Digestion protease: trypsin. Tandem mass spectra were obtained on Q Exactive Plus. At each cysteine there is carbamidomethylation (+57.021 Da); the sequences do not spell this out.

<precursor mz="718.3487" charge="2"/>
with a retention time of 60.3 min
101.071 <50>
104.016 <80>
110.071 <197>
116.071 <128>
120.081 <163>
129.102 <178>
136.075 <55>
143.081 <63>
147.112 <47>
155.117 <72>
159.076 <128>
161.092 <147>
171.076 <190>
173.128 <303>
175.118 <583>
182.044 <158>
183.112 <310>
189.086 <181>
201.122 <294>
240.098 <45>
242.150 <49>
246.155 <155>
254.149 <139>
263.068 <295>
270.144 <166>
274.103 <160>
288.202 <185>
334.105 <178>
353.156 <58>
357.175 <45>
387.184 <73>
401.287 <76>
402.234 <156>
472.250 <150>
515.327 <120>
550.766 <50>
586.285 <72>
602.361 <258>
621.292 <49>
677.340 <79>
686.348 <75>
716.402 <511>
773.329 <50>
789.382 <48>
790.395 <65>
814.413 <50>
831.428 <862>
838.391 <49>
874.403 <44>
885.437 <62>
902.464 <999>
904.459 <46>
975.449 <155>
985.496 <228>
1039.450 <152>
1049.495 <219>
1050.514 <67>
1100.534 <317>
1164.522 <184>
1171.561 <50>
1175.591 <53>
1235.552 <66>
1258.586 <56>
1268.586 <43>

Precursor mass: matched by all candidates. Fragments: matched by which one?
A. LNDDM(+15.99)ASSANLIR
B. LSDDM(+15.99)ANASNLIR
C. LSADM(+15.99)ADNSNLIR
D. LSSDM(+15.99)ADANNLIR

C, i.e. LSADM(+15.99)ADNSNLIR.

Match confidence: firm
What each peak is:
175.118	y1
288.202	y2
401.287	y3
515.327	y4
602.361	y5
716.402	y6
831.428	y7
902.464	y8
1049.495	y9
1164.522	y10
1235.552	y11
201.122	b2
387.184	b4
814.413	y7-17
885.437	y8-17
985.496	y9-64
1100.534	y10-64
1171.561	y11-64
183.112	b2-18
254.149	b3-18
173.128	a2
686.348	precursor-64(2+)
159.076	internal SA
263.068	internal DM(+15.99)
274.103	internal SAD
334.105	internal ADM(+15.99)